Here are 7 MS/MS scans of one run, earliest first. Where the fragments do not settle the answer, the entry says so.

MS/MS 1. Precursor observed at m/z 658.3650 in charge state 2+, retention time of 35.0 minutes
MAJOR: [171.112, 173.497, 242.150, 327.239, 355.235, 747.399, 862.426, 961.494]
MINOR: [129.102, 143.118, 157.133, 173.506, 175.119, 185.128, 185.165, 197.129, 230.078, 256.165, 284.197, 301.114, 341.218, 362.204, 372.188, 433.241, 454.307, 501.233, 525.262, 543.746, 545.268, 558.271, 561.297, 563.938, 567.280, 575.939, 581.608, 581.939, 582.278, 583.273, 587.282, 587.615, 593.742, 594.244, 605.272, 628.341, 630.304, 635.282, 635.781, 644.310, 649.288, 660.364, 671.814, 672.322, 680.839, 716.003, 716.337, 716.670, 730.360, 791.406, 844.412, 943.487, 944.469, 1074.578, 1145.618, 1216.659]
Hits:
1. VAAIVDSVQASQK 0.99
Intensity explained: 63%
Ion assignments:
- 362.204: y3
- 433.241: y4
- 561.297: y5
- 660.364: y6
- 747.399: y7
- 862.426: y8
- 961.494: y9
- 1074.578: y10
- 1145.618: y11
- 1216.659: y12
- 171.112: b2
- 242.150: b3
- 355.235: b4
- 454.307: b5
- 129.102: y1-H2O
- 844.412: y8-H2O
- 943.487: y9-H2O
- 944.469: y9-NH3
- 143.118: a2
- 327.239: a4
- 157.133: int(AI-CO)
- 185.128: int(AI)
- 256.165: int(AAI)
- 284.197: int(AIV)

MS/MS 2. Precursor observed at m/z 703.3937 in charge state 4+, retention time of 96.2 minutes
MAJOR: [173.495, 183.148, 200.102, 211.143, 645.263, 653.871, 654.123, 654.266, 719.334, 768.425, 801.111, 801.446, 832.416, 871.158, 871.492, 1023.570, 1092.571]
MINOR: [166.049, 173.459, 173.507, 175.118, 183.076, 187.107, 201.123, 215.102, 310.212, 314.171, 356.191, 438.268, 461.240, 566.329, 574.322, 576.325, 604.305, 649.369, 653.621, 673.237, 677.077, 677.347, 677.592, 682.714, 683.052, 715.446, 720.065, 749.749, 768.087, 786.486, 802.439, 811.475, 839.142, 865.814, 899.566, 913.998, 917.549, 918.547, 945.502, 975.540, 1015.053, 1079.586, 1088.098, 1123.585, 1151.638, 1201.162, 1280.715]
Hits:
1. AQPLVGAQPNVDKLVEDHLAVQSLIR 0.90
Intensity explained: 45%
Ion assignments:
- 175.118: y1
- 715.446: y6
- 786.486: y7
- 899.566: y8
- 576.325: y10 2+
- 1023.570: y18 2+
- 682.714: y18 3+
- 768.087: y21 3+
- 1201.162: y22 2+
- 801.111: y22 3+
- 871.158: y24 3+
- 653.621: y24 4+
- 200.102: b2
- 566.329: b6
- 1015.053: y18-NH3 2+
- 183.076: b2-NH3
- 310.212: int(PLV)
- 356.191: int(VGAQ)
- 438.268: int(QPLV)
- 653.871: y24 4+ 13C
- 654.123: y24 4+ 13C2
- 768.425: y21 3+ 13C
- 801.446: y22 3+ 13C
- 871.492: y24 3+ 13C
Likely interfering peptide: DVVFLIDGSEGVR/2 at m/z 703.37, with b2 215.102, b3 314.171, b4 461.240, b5 574.322, y6 604.305, y7 719.334, b7 802.439, y8 832.416, y9 945.502, y10 1092.571

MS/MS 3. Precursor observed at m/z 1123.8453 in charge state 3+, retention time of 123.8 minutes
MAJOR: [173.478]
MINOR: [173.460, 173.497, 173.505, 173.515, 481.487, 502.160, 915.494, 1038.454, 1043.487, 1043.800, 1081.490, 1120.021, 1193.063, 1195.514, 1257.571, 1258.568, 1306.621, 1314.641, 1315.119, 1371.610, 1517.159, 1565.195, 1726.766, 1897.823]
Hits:
1. AGLPC[+58.0055]QDLEFVQFHPTGIYGAGC[+58.0055]LITEGC[+58.0055]R 0.60
Ion assignments:
- 1195.514: y11
- 1726.766: y16
- 1193.063: y21 2+
- 1257.571: y22 2+
- 1371.610: y24 2+

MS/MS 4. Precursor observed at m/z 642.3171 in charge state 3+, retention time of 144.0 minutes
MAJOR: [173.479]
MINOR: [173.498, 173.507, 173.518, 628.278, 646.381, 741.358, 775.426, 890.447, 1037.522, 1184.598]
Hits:
1. QAAPC[+58.0055]VLFFDELDSIAK 0.90
Intensity explained: 10%
Ion assignments:
- 646.381: y6
- 775.426: y7
- 890.447: y8
- 1037.522: y9
- 1184.598: y10
- 628.278: b6
- 741.358: b7

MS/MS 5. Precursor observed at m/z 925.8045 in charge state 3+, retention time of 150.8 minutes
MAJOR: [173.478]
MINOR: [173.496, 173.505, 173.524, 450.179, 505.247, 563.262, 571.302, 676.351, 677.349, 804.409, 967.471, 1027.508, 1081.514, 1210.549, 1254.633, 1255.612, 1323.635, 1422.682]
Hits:
1. VPSGGQELTSALNVVLENYQLLC[+58.0055]NR 0.90
Intensity explained: 10%
Ion assignments:
- 450.179: y3
- 563.262: y4
- 676.351: y5
- 804.409: y6
- 967.471: y7
- 1081.514: y8
- 1210.549: y9
- 1323.635: y10
- 1027.508: b11
- 1254.633: b13

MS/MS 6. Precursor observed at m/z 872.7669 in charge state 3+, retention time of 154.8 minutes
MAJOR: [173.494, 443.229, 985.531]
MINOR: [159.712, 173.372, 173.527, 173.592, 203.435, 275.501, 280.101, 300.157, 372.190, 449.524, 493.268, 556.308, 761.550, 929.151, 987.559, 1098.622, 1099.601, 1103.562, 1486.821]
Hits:
1. [-17.0265]-QLFALSC[+58.0055]TAEEQGVLPEDLSGVIR 0.60
Ion assignments:
- 985.531: y9
- 493.268: y9 2+
- 1098.622: y10
- 372.190: b3
- 443.229: b4
- 556.308: b5

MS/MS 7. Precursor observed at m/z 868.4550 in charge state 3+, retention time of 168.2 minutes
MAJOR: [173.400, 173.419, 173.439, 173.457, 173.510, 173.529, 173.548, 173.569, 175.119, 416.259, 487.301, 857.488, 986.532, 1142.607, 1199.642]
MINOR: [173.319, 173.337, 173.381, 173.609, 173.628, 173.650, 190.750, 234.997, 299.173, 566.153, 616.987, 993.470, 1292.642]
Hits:
1. YC[+58.0055]VQLSQIQGLIGGVEEQLAQLR 0.90
Intensity explained: 37%
Ion assignments:
- 175.119: y1
- 416.259: y3
- 487.301: y4
- 857.488: y7
- 986.532: y8
- 1142.607: y10
- 1199.642: y11
- 993.470: b8
- 299.173: int(IQG)

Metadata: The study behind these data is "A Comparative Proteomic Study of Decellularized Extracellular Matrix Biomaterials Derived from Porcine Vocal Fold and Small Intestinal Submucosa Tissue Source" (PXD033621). Sample: Sus scrofa. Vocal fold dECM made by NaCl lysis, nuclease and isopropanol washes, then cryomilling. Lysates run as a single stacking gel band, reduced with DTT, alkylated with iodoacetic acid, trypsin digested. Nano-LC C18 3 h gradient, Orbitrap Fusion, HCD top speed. Recorded for this sample: material: vocal fold; treatment: decellularized. For digestion, trypsin was used. Recorded on Orbitrap Fusion.